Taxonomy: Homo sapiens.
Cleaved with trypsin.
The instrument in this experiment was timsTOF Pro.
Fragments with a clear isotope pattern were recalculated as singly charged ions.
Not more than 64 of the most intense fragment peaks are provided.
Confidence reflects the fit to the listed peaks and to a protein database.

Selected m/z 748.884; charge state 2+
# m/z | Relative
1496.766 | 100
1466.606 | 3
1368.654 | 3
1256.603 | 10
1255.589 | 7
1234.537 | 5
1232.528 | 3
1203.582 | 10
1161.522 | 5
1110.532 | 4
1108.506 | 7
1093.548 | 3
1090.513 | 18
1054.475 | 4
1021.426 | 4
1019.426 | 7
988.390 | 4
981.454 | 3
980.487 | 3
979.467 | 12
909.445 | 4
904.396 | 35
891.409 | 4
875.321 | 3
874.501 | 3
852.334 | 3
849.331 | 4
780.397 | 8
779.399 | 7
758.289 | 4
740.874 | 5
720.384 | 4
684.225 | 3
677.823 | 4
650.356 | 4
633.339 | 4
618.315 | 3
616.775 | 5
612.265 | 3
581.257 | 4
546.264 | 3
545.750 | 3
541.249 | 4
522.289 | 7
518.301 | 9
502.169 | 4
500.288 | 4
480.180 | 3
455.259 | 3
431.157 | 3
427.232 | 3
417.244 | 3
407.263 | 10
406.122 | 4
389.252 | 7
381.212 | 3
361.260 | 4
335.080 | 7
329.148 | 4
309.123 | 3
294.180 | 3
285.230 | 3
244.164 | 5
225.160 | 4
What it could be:
1. KLFEAEEQDLFK [0.99]
Modifications: none | Matched intensity: 30% | Bonds covered: 9 of 11
Assignments:
225.16  b2-NH3
294.18  y2
361.26  a3
389.25  b3
407.26  y3
500.29  b4-H2O
518.30  b4
522.29  y4
545.75  b9 2+
650.36  y5
779.40  y6
891.41  y7-NH3
979.47  y8
1090.51  b9
1108.51  y9
1203.58  b10
1255.59  y10
1256.60  y10 M+1
1368.65  y11